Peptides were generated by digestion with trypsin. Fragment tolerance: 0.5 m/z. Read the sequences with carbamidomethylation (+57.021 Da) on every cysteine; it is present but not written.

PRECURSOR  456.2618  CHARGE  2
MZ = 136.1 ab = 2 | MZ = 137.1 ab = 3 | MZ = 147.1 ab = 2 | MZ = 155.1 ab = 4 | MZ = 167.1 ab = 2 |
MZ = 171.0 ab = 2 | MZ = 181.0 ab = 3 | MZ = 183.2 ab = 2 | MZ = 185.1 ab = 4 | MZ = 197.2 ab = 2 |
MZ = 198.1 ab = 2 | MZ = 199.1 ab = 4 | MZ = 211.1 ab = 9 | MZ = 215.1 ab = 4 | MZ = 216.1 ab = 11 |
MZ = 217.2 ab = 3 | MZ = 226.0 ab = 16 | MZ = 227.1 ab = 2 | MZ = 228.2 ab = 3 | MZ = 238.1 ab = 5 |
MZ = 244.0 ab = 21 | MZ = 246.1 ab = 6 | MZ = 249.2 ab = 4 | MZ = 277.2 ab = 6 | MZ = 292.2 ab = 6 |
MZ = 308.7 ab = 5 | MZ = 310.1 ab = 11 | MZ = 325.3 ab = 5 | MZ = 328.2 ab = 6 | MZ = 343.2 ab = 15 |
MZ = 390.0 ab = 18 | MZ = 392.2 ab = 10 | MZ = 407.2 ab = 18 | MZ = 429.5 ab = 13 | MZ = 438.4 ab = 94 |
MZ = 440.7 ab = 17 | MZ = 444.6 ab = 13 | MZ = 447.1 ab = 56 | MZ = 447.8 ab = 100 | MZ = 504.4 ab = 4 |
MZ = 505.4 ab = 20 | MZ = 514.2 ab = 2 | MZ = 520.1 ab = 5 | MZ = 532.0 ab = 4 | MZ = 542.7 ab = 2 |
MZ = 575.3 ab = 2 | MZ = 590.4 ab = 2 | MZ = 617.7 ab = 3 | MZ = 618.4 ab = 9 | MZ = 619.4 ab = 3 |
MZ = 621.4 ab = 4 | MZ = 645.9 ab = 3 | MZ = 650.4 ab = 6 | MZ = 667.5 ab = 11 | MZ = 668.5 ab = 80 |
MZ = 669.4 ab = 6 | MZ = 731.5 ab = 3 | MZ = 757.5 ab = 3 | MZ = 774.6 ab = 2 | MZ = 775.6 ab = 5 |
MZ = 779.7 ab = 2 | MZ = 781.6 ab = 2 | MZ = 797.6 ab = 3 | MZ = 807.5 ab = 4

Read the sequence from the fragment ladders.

Neutral precursor mass: 910.509 Da, from m/z 456.2618 at charge 2+.

y series, read from the C-terminus, starting from water plus a proton (19.018):
y(n) 155.1: +136.1 = an open gap
y(n) 392.2: +237.1 = an open gap
y(n) 505.4: +113.2 = L/I
y(n) 668.5: +163.1 = Y
y(n) 797.6: +129.1 = E
Going from the last y ion to the whole peptide (MH+): 113.9 = N

The b-ion series, read from the N-terminus, with a start of 1.007 (one proton):
b2 244.0: +243.0 = a gap that could be D + K/Q, or E + N, or G + W, or R + S
b3 407.2: +163.2 = Y
b4 520.1: +112.9 = L/I
b5 621.4: +101.3 = T
b(n) 757.5: +136.1 = an open gap
MH+ - H2O - last b ion: 136.0 = an open gap

These singly charged ions give only part of the sequence: NEYLT<gap 136.1><gap 136.1>. Mass does not tell L from I, so L stands for either.

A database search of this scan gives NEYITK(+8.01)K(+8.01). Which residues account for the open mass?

136.1 = K(+8.01) (calculated 136.109)
136.1 = K(+8.01) (calculated 136.109)
Calculated mass 910.509 Da; observed 910.509 Da.

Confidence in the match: 99%
Ions assigned: 136.1 is imm(Y), 137.1 is y1-H2O, 155.1 is y1, 216.1 is a2, 226.0 is b2-H2O, 244.0 is b2, 390.0 is b3-NH3, 392.2 is y3, 407.2 is b3, 447.1 is parent-H2O++, 505.4 is y4, 520.1 is b4, 621.4 is b5, 650.4 is y5-H2O, 668.5 is y5, 669.4 is y5 isotope, 757.5 is b6, 797.6 is y6